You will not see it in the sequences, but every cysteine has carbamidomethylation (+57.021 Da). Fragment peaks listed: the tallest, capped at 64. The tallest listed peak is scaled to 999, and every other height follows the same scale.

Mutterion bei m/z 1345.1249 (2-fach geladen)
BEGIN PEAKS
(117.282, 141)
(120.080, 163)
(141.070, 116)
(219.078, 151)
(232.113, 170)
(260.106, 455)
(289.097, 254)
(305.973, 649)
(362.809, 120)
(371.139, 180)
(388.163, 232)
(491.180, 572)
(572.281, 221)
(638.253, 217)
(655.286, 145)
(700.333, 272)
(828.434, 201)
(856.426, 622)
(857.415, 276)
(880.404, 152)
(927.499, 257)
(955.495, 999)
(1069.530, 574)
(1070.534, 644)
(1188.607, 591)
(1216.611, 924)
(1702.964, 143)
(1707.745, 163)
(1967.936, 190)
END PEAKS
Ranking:
  RDTAQQGVVNFPYDDFIQCVMSV: 0.90
Precursor mass error: +1.5 ppm; Intensity explained: 64%; Source protein: Sorcin (SRI, P30626); Taxon: Homo sapiens; Residues the ladder does not order: R1-Q5, G7-V8, P12-V23
Peak assignments:
Imm-F: 120.080
internal-QCV: 388.163
internal-PYDD: 491.180
b5: 572.281
b6: 700.333
a8: 828.434
b8: 856.426
a9: 927.499
b9: 955.495
b10: 1069.530
b10 isotope: 1070.534
a11: 1188.607
b11: 1216.611

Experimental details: The sample was taken from Homo sapiens. Recorded for this sample: run type: fraction series; material: kidney cortex biopsy, pooled; fraction: gel slice 21. The protein sample was treated with trypsin for digestion. Data were collected on Q Exactive HF.